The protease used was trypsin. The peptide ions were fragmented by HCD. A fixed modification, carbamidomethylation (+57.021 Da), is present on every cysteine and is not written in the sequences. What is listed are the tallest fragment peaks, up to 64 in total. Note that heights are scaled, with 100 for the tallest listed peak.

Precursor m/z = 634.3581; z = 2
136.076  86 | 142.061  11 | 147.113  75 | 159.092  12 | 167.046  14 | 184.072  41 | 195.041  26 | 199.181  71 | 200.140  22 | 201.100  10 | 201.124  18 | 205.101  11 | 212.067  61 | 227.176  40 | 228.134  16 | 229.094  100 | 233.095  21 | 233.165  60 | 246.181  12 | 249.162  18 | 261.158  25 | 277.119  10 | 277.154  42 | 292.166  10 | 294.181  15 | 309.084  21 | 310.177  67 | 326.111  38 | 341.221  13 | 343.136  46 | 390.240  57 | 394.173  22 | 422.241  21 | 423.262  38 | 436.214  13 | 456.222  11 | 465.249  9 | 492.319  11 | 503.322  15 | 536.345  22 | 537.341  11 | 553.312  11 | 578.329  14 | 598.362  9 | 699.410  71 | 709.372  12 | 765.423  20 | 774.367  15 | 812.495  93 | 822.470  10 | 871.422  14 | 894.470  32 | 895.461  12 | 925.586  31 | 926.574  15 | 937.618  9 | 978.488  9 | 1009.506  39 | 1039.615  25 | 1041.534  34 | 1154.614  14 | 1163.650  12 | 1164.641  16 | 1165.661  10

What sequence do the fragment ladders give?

Since the precursor at m/z 634.3581 has charge 2+, its neutral mass is 1266.702 Da.

In the y series, reading runs from the C-terminus and begins at water plus a proton (19.018):
y1 147.113: +128.095 = K
y2 310.177: +163.064 = Y
y3 423.262: +113.085 = L/I
y4 536.345: +113.083 = L/I
y5 699.410: +163.065 = Y
y6 812.495: +113.085 = L/I
y7 925.586: +113.091 = L/I
y8 1039.615: +114.029 = N
Last y ion to whole peptide (MH+): 228.09 = a gap, perhaps D + L/I, or E + V, or M + P, or N + N

Starting from a proton (1.007), the b series reads from the N-terminus:
b2 229.094: +228.087 = a gap, perhaps M + P, or N + N
b3 343.136: +114.042 = N
b4 456.222: +113.086 = L/I

Result: [228.087 Da]NLLYLLYK, incomplete where a mass is shown. Leu and Ile weigh the same, so both are written L.

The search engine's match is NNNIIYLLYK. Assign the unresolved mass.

NN accounts for the 228.087 gap (calc. 228.086).
The whole peptide comes to 1266.697 Da, against 1266.702 measured.

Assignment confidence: very strong
Annotation:
* 136.076 = immonium Y
* 147.113 = y1
* 199.181 = int(II-CO)
* 200.140 = int(NI-CO)
* 201.100 = a2
* 212.067 = b2-NH3
* 227.176 = int(II)
* 228.134 = int(NI)
* 229.094 = b2
* 249.162 = int(IY-CO)
* 277.154 = int(IY)
* 292.166 = y2-H2O
* 310.177 = y2
* 326.111 = b3-NH3
* 341.221 = int(NII)
* 343.136 = b3
* 390.240 = int(IIY)
* 423.262 = y3
* 456.222 = b4
* 503.322 = int(IIYL)
* 536.345 = y4
* 699.410 = y5
* 812.495 = y6
* 925.586 = y7
* 1039.615 = y8